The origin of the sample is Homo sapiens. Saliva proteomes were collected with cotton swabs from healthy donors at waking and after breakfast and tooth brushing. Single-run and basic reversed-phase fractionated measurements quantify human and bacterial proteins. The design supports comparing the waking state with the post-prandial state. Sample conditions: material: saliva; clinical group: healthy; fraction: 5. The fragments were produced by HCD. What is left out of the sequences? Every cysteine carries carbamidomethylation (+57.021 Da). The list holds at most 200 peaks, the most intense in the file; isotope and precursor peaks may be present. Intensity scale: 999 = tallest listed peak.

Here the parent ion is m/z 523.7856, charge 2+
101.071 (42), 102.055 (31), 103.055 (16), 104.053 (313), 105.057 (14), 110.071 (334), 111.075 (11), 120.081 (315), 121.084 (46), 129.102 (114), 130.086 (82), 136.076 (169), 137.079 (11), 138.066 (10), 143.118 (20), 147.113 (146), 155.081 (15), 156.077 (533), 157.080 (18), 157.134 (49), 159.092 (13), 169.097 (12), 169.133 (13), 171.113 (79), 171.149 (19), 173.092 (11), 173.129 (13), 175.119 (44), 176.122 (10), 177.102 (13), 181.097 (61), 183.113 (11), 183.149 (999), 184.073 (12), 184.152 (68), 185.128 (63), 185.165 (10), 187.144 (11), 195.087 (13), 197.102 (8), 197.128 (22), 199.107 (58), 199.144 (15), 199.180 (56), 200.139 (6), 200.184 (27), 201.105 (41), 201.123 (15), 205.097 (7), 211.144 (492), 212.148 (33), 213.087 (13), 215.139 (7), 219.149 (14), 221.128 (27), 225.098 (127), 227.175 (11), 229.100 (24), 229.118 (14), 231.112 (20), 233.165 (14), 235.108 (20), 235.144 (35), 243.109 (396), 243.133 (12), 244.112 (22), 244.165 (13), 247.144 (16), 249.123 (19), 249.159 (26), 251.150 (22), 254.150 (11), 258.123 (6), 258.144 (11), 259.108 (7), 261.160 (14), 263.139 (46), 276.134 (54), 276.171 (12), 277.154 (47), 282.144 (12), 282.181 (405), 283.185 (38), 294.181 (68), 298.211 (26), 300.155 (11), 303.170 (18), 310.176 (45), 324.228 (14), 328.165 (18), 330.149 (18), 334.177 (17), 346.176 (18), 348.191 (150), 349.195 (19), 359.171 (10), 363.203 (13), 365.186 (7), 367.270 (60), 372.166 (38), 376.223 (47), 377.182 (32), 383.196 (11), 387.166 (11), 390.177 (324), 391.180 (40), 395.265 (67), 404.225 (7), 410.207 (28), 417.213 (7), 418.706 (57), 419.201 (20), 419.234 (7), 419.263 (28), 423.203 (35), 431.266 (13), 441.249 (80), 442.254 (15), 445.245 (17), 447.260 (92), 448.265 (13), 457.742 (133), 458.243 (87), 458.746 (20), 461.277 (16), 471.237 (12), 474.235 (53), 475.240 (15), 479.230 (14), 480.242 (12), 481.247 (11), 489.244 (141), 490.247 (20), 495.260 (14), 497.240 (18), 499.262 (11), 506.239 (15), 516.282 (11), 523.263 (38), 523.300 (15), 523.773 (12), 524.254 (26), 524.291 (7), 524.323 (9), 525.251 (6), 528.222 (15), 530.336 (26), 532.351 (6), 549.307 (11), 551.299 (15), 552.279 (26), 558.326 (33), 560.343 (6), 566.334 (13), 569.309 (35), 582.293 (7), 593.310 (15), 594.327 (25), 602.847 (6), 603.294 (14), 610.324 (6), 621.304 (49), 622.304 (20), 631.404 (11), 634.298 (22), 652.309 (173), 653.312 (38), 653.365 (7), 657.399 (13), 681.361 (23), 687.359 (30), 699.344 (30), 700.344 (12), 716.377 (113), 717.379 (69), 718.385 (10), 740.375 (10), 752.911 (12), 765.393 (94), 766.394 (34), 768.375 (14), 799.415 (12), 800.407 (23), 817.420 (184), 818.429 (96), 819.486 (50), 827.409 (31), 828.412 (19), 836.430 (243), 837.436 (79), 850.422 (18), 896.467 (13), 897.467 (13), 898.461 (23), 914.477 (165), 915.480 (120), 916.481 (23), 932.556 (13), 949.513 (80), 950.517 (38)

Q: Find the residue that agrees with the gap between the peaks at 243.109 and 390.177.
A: Observed 147.068, residue mass 147.068, matched to phenylalanine (F).

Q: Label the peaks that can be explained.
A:
- y1 +H, 156.077
- y2 +S, 243.109
- y3 +F, 390.177
- y4 +V, 489.244
- y5 +Y, 652.309
- y6 +L, 765.393
- y6++, 383.196
- y7 +A, 836.430
- y8 +L, 949.513
- b2 +PL, 211.144
- b3 +A, 282.181
- b4 +L, 395.265
- b5 +Y, 558.326
- b6 +V, 657.399
- y1-H2O, 138.066
- y2-H2O, 225.098
- y3-H2O, 372.166
- y4-H2O, 471.237
- y5-H2O, 634.298
- a2, 183.149
- a4, 367.270
- a5, 530.336
- internal-LA-CO, 157.134
- internal-LA, 185.128
- internal-VF-CO, 219.149
- internal-FS, 235.108
- internal-YV-CO, 235.144
- internal-VF, 247.144
- internal-LY-CO, 249.159
- internal-YV, 263.139
- internal-LY, 277.154
- internal-LAL, 298.211
- internal-VFS, 334.177
- internal-ALY, 348.191
- internal-LYV, 376.223
- internal-YVF, 410.207
- internal-ALYV, 447.260
- internal-LALY, 461.277
- internal-YVFS, 497.240
- imm(H), 110.071
- imm(F), 120.081
- imm(Y), 136.076
- imm(H) isotope, 111.075
- imm(F) isotope, 121.084
- imm(Y) isotope, 137.079
- y1 isotope, 157.080
- a2 isotope, 184.152
- b2 isotope, 212.148
- y2 isotope, 244.112
- b3 isotope, 283.185
- internal-ALY isotope, 349.195
- y3 isotope, 391.180
- internal-ALYV isotope, 448.265
- y4 isotope, 490.247
- y5 isotope, 653.312
- y6 isotope, 766.394
- y7 isotope, 837.436
- y8 isotope, 950.517

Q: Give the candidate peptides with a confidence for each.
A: PLALYVFSH, probability 99%
Further peaks fit a co-eluting peptide: MPTFQFFK (2+, m/z 523.26): y1 147.113, b2 229.100, y2 294.181, b3 330.149, y3 441.249, y4 569.309, y5 716.377, y6 817.420, y7 914.477